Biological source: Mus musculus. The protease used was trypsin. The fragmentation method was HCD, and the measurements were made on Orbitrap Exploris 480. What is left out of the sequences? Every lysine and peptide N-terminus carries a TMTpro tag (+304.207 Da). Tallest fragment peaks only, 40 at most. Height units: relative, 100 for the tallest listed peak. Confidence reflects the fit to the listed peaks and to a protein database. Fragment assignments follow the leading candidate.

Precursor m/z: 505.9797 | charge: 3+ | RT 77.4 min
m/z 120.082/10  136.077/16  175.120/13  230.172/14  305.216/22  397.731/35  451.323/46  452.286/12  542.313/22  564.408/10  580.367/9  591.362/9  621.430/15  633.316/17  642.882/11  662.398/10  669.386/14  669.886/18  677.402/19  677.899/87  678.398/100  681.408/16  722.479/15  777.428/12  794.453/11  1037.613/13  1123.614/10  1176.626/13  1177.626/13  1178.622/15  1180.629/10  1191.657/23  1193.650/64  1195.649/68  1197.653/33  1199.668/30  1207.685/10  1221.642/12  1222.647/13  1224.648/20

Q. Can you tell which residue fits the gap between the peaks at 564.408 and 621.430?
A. The interval measures 57.022 and matches glycine (G), residue mass 57.021.

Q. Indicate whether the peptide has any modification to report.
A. No, none to report.

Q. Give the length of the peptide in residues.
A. A total of 8 residues.

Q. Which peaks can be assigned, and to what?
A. 451.323 [y1]; 397.731 [b4++]; 305.216 [whole tag]; 621.430 [y3]; 722.479 [y4]; 777.428 [b4-NH3]; 452.286 [b1]; 794.453 [b4]; 662.398 [b3-NH3]; 120.082 [imm. F]; 564.408 [y2]; 591.362 [b2-NH3]

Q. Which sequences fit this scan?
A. FRADTGLK (99%)

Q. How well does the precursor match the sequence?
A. The expected m/z is 505.9761, making the error +7.0 ppm.

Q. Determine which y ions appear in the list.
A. y1, y2, y3 and y4.